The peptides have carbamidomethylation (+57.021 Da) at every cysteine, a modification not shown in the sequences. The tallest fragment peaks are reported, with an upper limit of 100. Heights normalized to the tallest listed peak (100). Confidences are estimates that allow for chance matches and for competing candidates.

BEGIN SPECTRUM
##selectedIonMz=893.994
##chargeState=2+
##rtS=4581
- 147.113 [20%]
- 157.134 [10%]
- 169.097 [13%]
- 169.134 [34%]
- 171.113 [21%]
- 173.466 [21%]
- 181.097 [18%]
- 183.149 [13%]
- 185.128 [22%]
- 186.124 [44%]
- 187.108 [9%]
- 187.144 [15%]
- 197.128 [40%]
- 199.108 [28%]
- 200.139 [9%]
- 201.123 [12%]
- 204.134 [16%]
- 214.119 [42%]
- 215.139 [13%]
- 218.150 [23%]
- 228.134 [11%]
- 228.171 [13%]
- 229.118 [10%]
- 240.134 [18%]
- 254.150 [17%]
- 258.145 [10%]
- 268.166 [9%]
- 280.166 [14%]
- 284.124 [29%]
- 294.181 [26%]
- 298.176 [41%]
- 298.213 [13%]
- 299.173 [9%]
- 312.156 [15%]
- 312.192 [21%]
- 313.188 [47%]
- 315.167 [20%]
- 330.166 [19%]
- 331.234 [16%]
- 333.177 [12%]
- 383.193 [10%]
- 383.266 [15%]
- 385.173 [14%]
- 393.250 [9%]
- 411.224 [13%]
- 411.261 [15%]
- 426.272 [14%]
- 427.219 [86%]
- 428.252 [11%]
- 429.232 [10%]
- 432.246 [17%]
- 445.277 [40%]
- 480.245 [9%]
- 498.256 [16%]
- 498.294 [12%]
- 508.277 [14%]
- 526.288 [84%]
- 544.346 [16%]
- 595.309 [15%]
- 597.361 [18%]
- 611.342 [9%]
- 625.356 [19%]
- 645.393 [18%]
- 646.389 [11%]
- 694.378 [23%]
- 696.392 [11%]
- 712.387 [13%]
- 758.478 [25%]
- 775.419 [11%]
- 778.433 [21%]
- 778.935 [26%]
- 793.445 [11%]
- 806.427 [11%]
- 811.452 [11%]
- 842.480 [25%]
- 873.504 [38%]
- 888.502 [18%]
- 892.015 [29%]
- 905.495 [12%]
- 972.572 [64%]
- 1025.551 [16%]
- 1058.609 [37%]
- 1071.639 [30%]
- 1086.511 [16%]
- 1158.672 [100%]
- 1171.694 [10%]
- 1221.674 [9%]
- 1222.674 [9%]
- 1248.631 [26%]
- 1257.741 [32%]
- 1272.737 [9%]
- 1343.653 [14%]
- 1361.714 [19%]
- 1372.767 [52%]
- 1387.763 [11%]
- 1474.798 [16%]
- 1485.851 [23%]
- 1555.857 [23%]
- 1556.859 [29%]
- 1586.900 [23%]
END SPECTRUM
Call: NVVLIDDIVDTAGTITK - probable, 90%
Formula: C78H135N19O28
Explained intensity: 16%
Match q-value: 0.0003
Residues the ladder does not order: N1-V2, D6-I8, D10-T16
Explained peaks: y1 at 147.11; a2 at 186.12; b2 at 214.12; b3 at 313.19; b4 at 426.27; y15-H2O 2+ at 778.43; y15-H2O 2+ M+1 at 778.94; y8 at 806.43; y9 at 905.50; y12 at 1248.63; y13 at 1361.71; y14 at 1474.80; y15-H2O at 1555.86; y15-H2O M+1 at 1556.86

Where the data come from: Sample conditions: organism: mouse gut microbiome with Escherichia coli spike-in; material: feces peptides spiked with E. coli peptides; treatment: 13C-labeled E. coli peptide spike-in; dose: 2 atom% 13C. The enzyme used for digestion was trypsin. Spectra from Orbitrap Fusion, fragmentation method HCD.